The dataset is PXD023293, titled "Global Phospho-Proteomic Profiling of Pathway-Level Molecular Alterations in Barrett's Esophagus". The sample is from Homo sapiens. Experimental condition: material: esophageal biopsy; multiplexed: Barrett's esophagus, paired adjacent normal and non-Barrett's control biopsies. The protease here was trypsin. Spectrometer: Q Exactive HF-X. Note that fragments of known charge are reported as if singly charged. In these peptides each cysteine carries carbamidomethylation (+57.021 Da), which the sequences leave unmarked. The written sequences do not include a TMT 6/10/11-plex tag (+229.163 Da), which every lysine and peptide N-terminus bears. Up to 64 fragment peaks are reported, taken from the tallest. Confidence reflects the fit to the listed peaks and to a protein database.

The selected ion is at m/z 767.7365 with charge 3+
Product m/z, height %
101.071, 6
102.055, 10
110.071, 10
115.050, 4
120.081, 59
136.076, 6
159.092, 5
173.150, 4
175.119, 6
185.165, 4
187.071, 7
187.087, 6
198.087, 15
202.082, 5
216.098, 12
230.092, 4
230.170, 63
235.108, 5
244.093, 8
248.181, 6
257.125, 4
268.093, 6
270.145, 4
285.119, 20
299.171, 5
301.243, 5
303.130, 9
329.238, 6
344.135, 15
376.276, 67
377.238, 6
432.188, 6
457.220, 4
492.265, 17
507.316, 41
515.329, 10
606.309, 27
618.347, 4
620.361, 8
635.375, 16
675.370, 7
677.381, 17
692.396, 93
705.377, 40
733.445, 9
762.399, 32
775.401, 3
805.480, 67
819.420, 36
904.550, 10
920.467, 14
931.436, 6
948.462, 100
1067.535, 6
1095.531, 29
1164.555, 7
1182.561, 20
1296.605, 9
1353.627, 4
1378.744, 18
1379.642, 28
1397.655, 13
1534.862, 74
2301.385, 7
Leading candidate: FDNVGGEFSNTVIGQMK - 99%
Modified residues: only the fixed ones
Organism: Homo sapiens
Order not shown by the fragments: none
Fragment assignments:
376.276  y1 +K
507.316  y2 +M
635.375  y3 +Q
692.396  y4 +G
805.480  y5 +I
904.550  y6 +V
377.238  b1 +F
492.265  b2 +D
606.309  b3 +N
705.377  b4 +V
762.399  b5 +G
819.420  b6 +G
948.462  b7 +E
1095.531  b8 +F
1182.561  b9 +S
1296.605  b10 +N
1397.655  b11 +T
618.347  y3-NH3
675.370  y4-NH3
931.436  b7-NH3
1164.555  b9-H2O
1379.642  b11-H2O
677.381  a4
920.467  a7
1067.535  a8
115.050  GG internal
187.071  GE internal
198.087  NT-H2O internal
202.082  SN internal
216.098  NT internal
235.108  FS internal
244.093  GGE internal
285.119  SNT-H2O internal
299.171  IGQ internal
303.130  SNT internal
101.071  Imm-Q
102.055  Imm-E
120.081  Imm-F
230.170  intact tag